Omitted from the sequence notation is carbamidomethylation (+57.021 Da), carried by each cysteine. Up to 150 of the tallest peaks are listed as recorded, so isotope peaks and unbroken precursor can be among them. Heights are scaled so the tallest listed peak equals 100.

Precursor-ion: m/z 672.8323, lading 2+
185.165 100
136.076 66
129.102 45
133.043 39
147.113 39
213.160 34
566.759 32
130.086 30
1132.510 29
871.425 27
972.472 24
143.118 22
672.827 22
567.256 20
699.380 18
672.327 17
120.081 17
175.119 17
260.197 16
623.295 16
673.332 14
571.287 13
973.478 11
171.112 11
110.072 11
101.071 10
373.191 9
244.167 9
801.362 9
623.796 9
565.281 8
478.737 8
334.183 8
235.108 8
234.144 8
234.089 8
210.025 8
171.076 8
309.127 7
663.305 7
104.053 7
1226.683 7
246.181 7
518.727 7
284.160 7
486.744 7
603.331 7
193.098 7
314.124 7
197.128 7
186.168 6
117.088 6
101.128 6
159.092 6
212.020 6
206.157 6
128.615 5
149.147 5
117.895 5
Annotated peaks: 147.113 y1, 571.287 y5, 699.380 y6, 871.425 y8, 972.472 y9, 486.744 y9^2+, 1132.510 y10, 566.759 y10^2+, 623.295 y11^2+, 213.160 b2, 373.191 b3, 129.102 y1-H2O, 130.086 y1-NH3, 185.165 a2, 120.081 imm F, 133.043 imm C(cam), 136.076 imm Y, 186.168 a2 iso1, 567.256 y10^2+ iso1, 623.796 y11^2+ iso1, 973.478 y9 iso1
Interpretation: VLCTGDKGFGYK
Estimated probability: 99%
Elemental formula: C60H93N15O18S
Calculated mass: 1343.6544 Da
Mass error: -3.2 ppm
Intensity explained: 63%
Backbone bonds with an ion: 7 of 11
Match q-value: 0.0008
Precursor neutral mass: 1343.650 Da

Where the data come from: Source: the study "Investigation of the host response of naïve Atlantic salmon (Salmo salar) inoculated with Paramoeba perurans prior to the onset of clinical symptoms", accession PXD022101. This one is from Salmo salar. Sample conditions: material: blood serum. Digested with trypsin. Fragmentation: HCD; instrument: Q Exactive.